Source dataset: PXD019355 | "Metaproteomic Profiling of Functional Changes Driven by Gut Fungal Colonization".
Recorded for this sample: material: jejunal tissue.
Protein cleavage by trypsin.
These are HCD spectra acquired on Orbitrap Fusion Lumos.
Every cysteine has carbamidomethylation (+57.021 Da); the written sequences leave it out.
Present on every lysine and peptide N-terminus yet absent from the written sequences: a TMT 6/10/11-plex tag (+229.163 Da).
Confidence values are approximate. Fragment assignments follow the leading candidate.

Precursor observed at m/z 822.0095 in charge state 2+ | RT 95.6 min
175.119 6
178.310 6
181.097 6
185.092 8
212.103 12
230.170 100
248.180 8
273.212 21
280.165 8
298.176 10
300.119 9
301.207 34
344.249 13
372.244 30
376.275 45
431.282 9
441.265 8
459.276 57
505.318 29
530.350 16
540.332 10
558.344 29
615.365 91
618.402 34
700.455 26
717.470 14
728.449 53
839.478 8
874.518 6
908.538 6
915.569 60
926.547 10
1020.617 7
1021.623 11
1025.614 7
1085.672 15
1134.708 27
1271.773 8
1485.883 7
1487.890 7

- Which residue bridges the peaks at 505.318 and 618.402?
  With a residue mass of 113.084, leucine or isoleucine (L/I) matches the gap of 113.084.

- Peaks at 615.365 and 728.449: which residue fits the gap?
  A residue mass of 113.084, that of leucine or isoleucine (L/I), matches the observed gap of 113.084.

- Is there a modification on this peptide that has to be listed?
  Modifications to report: none.

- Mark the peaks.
  cleaved tag	230.170
a1	273.212
internal-PTV-H2O	280.165
internal-PTV	298.176
b1	301.207
a2	344.249
b2	372.244
y1	376.275
a3	431.282
b3-H2O	441.265
b3	459.276
y2	505.318
a4	530.350
b4-H2O	540.332
b4	558.344
b5	615.365
y3	618.402
a6	700.455
y4	717.470
b6	728.449
b8-H2O	908.538
y6	915.569
b8	926.547
b9	1025.614
y8	1085.672
y10	1271.773

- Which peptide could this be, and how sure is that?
  AASVGLPTVLEK
Assignment confidence: secure

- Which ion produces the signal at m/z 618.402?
  m/z: 618.402 | Ion: y3 | Description: the last 3 residues (LEK), charge 1+

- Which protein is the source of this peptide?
  Peroxisomal bifunctional enzyme (Ehhadh, Q9DBM2), residues 662 to 673.

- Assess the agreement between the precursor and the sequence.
  Against the calculated m/z of 822.0108, the error is -1.6 ppm.

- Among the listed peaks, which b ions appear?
  b1, b2, b3, b4, b5, b6, b8 and b9.